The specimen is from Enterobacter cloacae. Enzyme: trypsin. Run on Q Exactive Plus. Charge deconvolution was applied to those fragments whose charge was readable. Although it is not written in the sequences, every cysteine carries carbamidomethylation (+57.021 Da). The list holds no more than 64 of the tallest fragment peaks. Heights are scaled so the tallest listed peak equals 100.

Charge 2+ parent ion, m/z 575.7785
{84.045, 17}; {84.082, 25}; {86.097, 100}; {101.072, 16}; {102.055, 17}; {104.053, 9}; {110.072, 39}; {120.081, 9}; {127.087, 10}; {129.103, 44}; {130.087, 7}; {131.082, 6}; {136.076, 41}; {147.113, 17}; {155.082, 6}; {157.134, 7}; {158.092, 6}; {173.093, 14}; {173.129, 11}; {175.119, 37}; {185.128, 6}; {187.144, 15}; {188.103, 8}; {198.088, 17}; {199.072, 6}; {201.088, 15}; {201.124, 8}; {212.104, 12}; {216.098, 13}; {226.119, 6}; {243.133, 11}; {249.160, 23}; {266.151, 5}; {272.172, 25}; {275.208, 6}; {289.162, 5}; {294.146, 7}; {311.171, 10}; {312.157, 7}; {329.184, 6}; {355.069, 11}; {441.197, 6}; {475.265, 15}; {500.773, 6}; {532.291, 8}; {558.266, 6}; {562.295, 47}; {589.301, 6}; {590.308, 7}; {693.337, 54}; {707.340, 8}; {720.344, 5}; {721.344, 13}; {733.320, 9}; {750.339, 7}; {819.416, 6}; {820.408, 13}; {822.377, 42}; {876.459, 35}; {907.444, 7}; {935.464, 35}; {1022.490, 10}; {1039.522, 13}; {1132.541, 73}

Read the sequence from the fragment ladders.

The precursor's neutral mass is 1149.542 Da, given m/z 575.7785 and charge 2+.

y ladder, read from the C-terminal end, beginning with water plus a proton (19.018):
y1 175.119: +156.101 = R
y2 289.162: +114.043 = N
y4 475.265: +186.103 = a gap, perhaps S + V
y5 562.295: +87.030 = S
y6 693.337: +131.042 = M
y7 822.377: +129.040 = E
y8 935.464: +113.087 = L/I
y9 1022.490: +87.026 = S
From the last y ion to the intact peptide (MH+): 128.06 = Q

Start at 1.007 (a proton) and follow the b series from the N-terminus:
b2 216.098: +215.091 = a gap, perhaps N + T, or Q + S
b3 329.184: +113.086 = L/I

Putting the steps together: QSLEMS<186.103>NR. This is not a full sequence. Leu and Ile weigh the same, so both are written L.

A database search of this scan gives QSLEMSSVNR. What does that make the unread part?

Gap 186.103 -> SV (186.100)
The whole peptide comes to 1149.545 Da, against 1149.542 measured.

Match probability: 0.99
Peak labels: Imm-E-H2O 84.045 | Imm-L/I 86.097 | a1 101.072 | Imm-E 102.055 | Imm-M 104.053 | y1-NH3 158.092 | int SL-CO 173.129 | y1 175.119 | a2 188.103 | b2-H2O 198.088 | b2-NH3 199.072 | int SL 201.124 | b2 216.098 | int LE 243.133 | y2 289.162 | b3-H2O 311.171 | b3-NH3 312.157 | b3 329.184 | b4-NH3 441.197 | y4 475.265 | y5 562.295 | y6 693.337 | y7 822.377 | y8 935.464 | y9 1022.490